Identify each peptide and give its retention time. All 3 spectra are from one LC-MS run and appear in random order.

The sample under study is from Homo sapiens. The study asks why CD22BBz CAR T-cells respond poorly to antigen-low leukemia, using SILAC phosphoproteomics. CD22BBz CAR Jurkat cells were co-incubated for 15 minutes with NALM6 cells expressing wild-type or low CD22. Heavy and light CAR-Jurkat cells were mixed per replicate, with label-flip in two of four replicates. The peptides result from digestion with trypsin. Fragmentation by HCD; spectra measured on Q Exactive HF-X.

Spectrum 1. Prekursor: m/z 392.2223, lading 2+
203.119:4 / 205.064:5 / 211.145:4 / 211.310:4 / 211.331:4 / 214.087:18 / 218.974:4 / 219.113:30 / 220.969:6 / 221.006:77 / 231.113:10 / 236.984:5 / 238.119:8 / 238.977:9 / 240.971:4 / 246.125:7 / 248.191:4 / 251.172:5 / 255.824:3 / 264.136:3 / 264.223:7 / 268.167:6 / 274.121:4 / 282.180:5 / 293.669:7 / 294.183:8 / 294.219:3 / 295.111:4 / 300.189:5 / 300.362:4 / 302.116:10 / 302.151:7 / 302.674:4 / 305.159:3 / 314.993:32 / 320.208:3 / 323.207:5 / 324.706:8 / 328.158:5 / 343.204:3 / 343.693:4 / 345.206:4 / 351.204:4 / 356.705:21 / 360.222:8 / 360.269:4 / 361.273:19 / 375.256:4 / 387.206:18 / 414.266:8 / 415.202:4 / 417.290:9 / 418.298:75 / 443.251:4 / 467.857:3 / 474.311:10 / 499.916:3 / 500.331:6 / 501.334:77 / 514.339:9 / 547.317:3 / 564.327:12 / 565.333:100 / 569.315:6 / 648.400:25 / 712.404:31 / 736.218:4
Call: AFM[Oxidation]GPLK[Label:2H(4)], probability 0.99
Identified fragments: y5 565.333, y5-CH4SO 501.334, y4 418.298, y6 712.404, b2 219.113, y6-CH4SO 648.400, y6^2 356.705, y3 361.273, int(M[Oxidation]GP) 302.116, y6-CH4SO^2 324.706, precursor-CH4SO^2 360.222, y2 264.223, b3-CH4SO 302.151, int(GPL) 268.167, int(M[Oxidation]GPL) 415.202
Recorded at 32.3 min

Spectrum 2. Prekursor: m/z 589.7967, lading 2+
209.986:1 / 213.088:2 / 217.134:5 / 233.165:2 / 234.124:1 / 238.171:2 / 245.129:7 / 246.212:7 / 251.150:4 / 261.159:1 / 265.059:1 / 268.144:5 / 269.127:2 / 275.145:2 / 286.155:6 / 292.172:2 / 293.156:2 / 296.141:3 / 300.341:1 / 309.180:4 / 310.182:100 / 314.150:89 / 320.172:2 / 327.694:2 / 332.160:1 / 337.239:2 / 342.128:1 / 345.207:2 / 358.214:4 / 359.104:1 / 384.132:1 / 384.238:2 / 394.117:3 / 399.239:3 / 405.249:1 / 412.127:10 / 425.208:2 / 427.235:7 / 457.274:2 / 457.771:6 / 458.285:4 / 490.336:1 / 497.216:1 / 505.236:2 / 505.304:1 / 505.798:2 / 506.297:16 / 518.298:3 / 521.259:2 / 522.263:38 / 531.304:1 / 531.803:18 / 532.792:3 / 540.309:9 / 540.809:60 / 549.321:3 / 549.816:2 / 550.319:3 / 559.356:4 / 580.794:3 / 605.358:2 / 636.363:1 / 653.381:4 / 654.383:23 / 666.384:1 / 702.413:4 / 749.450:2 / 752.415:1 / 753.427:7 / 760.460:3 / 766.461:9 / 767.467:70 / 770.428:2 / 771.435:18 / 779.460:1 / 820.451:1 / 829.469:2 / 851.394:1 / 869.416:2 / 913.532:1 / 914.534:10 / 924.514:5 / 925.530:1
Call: S[Phospho]PFLK[Label:2H(4)]PDER[Label:13C(6)], probability 0.99
Identified fragments: y2 310.182, b3-H3PO4 314.150, y6 767.467, precursor-H3PO4^2 540.809, y4 522.263, y5 654.383, b7-H3PO4 771.435, y8^2 506.297, b3 412.127, y7 914.534, int(LK[Label:2H(4)]) 246.212, b4-H3PO4 427.235, int(PF) 245.129, y7^2 457.771, int(PF-CO) 217.134, int(PFLK[Label:2H(4)]PD) 702.413, b5-H3PO4 559.356, int(PFL) 358.214, precursor-H2O^2 580.794, b3-H2O 394.117, y4-NH3 505.236, y3 425.208, y2-NH3 293.156, int(FL-CO) 233.165, b7 869.416, y2-H2O 292.172, int(K[Label:2H(4)]PD) 345.207, y6-H2O 749.450, y5^2 327.694, int(PD) 213.088, y6^2 384.238, b7-H2O 851.394, b2 265.059, int(PDE) 342.128, int(FL) 261.159, int(PFLK[Label:2H(4)]) 490.336, a3 384.132
Recorded at 37.8 min

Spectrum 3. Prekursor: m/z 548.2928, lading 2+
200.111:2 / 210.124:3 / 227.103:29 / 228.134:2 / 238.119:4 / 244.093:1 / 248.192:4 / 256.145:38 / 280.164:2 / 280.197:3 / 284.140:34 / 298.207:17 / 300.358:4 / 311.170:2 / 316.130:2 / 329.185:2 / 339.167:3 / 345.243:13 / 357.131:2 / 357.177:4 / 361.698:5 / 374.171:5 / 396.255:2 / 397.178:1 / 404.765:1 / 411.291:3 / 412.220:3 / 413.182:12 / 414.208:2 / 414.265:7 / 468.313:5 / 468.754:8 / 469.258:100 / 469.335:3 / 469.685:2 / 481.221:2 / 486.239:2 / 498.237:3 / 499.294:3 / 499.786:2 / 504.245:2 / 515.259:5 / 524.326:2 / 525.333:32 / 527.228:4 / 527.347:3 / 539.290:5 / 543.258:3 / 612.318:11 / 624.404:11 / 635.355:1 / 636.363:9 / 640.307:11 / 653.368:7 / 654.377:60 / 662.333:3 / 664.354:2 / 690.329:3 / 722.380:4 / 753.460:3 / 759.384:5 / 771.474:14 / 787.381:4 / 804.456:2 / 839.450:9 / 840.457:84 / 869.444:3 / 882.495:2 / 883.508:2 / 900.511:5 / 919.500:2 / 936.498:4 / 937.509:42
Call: GTPWEGGLFK[Label:2H(4)], probability 0.99
Identified fragments: y8^2 469.258, y7 840.457, y6 654.377, y8 937.509, int(PW-CO) 256.145, int(PW) 284.140, y5 525.333, y2 298.207, int(PWE) 413.182, int(PWEGGL) 640.307, y6-H2O 636.363, precursor-H2O^2 539.290, y4 468.313, b3-H2O 238.119, int(PWEGG) 527.228, int(EGGL) 357.177, y2-H2O 280.197, y7-NH3^2 412.220, y3 411.291, y8-H2O 919.500, a3 228.134, int(WE) 316.130, int(EGG) 244.093
Recorded at 78.6 min